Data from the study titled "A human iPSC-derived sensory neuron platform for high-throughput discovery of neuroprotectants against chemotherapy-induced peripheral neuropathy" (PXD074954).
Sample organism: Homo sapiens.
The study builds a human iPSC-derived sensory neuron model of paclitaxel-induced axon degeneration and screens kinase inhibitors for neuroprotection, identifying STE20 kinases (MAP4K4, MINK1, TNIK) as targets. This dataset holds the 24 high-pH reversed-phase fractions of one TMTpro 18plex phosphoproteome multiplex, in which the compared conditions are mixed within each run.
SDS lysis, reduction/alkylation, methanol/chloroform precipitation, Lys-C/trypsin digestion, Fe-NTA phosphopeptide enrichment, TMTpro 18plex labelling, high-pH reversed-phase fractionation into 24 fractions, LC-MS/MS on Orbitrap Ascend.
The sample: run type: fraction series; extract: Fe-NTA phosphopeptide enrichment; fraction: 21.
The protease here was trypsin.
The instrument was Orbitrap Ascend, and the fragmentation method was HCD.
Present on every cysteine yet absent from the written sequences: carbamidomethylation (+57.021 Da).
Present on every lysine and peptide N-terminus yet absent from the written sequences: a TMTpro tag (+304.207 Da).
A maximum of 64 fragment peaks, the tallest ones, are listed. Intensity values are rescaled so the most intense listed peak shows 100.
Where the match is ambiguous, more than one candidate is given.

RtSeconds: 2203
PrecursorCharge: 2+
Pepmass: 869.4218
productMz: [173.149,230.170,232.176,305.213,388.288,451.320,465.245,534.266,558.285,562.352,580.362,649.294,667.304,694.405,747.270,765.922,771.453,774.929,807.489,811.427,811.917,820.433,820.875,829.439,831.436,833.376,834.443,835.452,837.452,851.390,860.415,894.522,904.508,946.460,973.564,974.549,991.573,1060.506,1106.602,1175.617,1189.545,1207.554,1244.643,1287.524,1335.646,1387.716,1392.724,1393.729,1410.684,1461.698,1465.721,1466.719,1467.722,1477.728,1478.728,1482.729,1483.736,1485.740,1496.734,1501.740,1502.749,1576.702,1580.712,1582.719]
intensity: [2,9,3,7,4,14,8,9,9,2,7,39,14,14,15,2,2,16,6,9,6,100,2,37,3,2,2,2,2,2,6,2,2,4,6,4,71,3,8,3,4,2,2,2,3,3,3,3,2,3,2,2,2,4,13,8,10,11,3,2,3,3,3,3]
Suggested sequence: CS[Phospho]DPSLNEK
How sure: firm, 99%
Formula: C57[13C]14H119N14[15N]4O27PS | Explained intensity: 60% | Bond coverage: 8 of 8 | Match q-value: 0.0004 | Stretches of unproven order: none
Marked peaks: {"451.32": "y1", "580.36": "y2", "694.41": "y3", "807.49": "y4", "894.52": "y5", "991.57": "y6", "1106.60": "y7", "465.25": "b1", "747.27": "b3", "1287.52": "b8", "562.35": "y2-H2O", "973.56": "y6-H2O", "974.55": "y6-NH3", "1175.62": "y8-H3PO4", "534.27": "b2-H3PO4", "649.29": "b3-H3PO4", "833.38": "b5-H3PO4", "946.46": "b6-H3PO4", "1060.51": "b7-H3PO4", "1189.55": "b8-H3PO4", "820.43": "parent-H3PO4²⁺", "860.42": "parent-H2O²⁺", "305.21": "whole tag"}